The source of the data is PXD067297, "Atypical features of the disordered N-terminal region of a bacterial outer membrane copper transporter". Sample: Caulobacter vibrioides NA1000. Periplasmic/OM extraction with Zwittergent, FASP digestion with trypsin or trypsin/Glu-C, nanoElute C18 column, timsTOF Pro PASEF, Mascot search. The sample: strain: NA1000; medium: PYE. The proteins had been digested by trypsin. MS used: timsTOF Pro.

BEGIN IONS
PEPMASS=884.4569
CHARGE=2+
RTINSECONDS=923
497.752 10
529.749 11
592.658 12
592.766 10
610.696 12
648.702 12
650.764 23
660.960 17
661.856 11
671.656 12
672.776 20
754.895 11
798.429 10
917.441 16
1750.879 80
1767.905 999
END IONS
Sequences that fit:
  QAGLAVAGEHRDSTLSR (prob. 60%)
Interpreted peaks: prec+ = 1767.905, b10-NH3+ = 917.441